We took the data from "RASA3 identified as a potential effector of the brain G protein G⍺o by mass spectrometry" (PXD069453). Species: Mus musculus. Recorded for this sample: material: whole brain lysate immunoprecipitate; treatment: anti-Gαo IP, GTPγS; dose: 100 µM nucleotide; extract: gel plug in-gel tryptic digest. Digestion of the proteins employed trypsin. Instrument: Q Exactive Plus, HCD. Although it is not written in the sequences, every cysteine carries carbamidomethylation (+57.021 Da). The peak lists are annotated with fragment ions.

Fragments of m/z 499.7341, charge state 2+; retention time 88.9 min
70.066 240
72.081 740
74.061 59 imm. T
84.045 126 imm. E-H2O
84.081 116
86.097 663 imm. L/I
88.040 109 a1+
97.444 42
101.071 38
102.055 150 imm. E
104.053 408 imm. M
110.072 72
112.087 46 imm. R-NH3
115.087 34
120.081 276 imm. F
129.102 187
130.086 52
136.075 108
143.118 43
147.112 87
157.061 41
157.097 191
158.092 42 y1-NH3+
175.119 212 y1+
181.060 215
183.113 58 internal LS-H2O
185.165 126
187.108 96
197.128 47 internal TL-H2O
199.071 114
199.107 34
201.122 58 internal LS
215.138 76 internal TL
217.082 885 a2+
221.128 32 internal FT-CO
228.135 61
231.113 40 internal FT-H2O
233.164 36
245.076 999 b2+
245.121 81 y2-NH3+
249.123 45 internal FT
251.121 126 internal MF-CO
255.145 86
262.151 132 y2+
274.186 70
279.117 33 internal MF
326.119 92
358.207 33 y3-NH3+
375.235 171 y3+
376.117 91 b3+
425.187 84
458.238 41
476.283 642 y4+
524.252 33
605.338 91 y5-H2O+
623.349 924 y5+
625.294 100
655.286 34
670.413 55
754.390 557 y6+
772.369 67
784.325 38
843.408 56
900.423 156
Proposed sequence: DEMFTLSR (prob. 0.99)
Mods: none
Calculated monoisotopic mass: 997.4539 Da
Precursor error: -0.2 ppm
Intensity explained: 67%
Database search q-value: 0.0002
Source protein: Myosin-14 (Myh14, Q6URW6)
Protein's organism: Mus musculus
Stretches of unproven order: D1-E2